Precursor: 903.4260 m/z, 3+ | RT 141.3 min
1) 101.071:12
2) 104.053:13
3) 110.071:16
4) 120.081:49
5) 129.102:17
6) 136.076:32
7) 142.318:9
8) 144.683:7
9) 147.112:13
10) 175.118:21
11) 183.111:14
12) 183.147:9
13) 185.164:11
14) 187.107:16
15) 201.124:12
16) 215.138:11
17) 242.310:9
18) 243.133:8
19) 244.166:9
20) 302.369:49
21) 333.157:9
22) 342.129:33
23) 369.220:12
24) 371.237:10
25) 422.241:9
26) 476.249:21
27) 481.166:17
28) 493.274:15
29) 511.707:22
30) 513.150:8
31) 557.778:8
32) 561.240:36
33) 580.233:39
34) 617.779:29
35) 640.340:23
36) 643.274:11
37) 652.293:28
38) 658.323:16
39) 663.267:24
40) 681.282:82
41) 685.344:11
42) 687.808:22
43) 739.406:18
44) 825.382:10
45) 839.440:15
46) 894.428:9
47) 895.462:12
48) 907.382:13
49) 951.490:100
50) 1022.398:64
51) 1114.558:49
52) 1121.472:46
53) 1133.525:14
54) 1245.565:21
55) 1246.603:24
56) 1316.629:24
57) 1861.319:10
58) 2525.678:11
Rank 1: [+27.9949]-HGEEVTPEDVLSAAMYPDVFAQFK (medium, 65%)
Neutral mass: 2707.256 Da
Peak annotations: Imm-Q at 101.071 | Imm-M at 104.053 | Imm-H at 110.071 | Imm-F at 120.081 | y1-H2O at 129.102 | Imm-Y at 136.076 | y1 at 147.112 | VT-H2O internal at 183.111 | VT internal at 201.124 | PED internal at 342.129 | y3 at 422.241 | y8 2+ at 476.249 | b4 at 481.166 | y4 at 493.274 | b9 2+ at 511.707 | y9 2+ at 557.778 | b10 2+ at 561.240 | b5 at 580.233 | b11 2+ at 617.779 | y5 at 640.340 | b12-H2O 2+ at 652.293 | PDVFAQ internal at 658.323 | b6-H2O at 663.267 | b6 at 681.282 | b13-H2O 2+ at 687.808 | y6 at 739.406 | b8 at 907.382 | y8 at 951.490 | b9 at 1022.398 | y9 at 1114.558 | b10 at 1121.472 | y11 at 1316.629

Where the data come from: Organisms in this study: Mus musculus and Rattus norvegicus. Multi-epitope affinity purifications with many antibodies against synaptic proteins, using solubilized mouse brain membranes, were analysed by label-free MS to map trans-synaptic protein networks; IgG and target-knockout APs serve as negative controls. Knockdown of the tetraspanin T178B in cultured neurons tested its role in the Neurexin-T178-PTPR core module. Sample conditions: material: brain membrane fraction; treatment: none (input membranes); method: Q Exactive HF-X, HCD top25. The proteins were cleaved with trypsin. Fragment ions were generated by HCD.